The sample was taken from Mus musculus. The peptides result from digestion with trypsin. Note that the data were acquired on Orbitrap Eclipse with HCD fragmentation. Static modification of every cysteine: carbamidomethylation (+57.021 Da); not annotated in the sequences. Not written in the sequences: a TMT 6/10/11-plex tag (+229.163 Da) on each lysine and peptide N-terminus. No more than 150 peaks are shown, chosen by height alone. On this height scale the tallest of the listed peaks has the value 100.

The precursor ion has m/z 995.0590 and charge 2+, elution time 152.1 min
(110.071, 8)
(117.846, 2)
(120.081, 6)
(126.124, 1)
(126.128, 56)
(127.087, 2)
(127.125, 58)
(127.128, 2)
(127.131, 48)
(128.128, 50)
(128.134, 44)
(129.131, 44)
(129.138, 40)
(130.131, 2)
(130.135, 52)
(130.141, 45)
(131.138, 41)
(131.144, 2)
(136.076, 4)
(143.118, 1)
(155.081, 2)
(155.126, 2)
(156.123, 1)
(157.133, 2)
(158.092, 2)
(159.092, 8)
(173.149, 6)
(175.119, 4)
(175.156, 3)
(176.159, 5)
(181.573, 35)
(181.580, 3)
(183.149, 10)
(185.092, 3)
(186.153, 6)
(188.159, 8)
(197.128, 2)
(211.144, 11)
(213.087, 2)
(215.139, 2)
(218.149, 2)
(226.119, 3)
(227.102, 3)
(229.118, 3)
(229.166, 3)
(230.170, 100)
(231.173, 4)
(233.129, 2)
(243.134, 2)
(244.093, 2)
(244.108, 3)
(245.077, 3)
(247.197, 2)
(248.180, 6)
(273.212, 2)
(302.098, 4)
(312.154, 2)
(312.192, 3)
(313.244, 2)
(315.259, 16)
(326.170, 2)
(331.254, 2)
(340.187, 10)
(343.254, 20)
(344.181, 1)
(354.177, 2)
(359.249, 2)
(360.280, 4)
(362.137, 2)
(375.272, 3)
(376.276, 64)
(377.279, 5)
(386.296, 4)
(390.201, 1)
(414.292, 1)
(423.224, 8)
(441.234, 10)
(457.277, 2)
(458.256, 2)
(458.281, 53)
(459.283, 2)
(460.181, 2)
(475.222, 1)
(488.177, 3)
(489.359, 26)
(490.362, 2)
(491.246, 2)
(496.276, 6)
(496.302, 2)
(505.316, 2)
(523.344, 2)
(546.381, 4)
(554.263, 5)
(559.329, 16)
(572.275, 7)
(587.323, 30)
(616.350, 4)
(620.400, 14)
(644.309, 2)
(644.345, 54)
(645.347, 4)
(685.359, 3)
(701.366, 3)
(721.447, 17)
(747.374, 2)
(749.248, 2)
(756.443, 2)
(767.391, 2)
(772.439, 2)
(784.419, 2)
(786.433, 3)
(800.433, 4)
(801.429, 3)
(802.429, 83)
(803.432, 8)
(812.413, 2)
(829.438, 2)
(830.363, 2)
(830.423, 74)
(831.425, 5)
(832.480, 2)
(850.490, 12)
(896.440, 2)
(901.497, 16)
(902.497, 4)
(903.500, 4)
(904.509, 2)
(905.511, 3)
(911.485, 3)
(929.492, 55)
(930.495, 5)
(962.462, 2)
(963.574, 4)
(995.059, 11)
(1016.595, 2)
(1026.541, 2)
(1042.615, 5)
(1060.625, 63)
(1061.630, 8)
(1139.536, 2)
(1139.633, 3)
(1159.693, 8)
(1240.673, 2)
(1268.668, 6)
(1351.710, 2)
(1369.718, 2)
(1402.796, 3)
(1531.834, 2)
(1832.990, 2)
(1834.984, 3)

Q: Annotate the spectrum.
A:
376.276 y1
489.359 y2
620.400 y3
721.447 y4
850.490 y5
963.574 y6
1060.625 y7
1159.693 y8
1402.796 y10
1531.834 y11
343.254 b1
458.281 b2
587.323 b3
644.345 b4
830.423 b5
929.492 b6
1026.541 b7
1139.633 b8
1268.668 b9
1369.718 b10
359.249 y1-NH3
832.480 y5-H2O
1042.615 y7-H2O
812.413 b5-H2O
911.485 b6-H2O
1351.710 b10-H2O
315.259 a1
559.329 a3
616.350 a4
802.429 a5
901.497 a6
1240.673 a9
995.059 p²⁺
183.149 internal-PL-CO
197.128 internal-VP
211.144 internal-PL
215.139 internal-LE-CO
243.134 internal-LE
244.108 internal-GW
245.077 internal-DE
302.098 internal-DEG
326.170 internal-LET-H2O
340.187 internal-PLE
344.181 internal-LET
362.137 internal-ETM
441.234 internal-PLET
475.222 internal-LETM
488.177 internal-DEGW
572.275 internal-PLETM
685.359 internal-PLETMI
159.092 imm(W)
230.170 tag ion
126.124 tag reporter
126.128 tag reporter
127.125 tag reporter
127.128 tag reporter
127.131 tag reporter
128.128 tag reporter
128.134 tag reporter
129.131 tag reporter
129.138 tag reporter
130.131 tag reporter
130.135 tag reporter
130.141 tag reporter
131.138 tag reporter
131.144 tag reporter
231.173 tag ion isotope
377.279 y1 isotope
459.283 b2 isotope
490.362 y2 isotope
645.347 b4 isotope
803.432 a5 isotope
831.425 b5 isotope
902.497 a6 isotope
903.500 a6 2nd isotope
904.509 a6 3rd isotope
930.495 b6 isotope
1061.630 y7 isotope

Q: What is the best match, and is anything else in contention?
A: LDEGWVPLETMIK
Confidence: 99%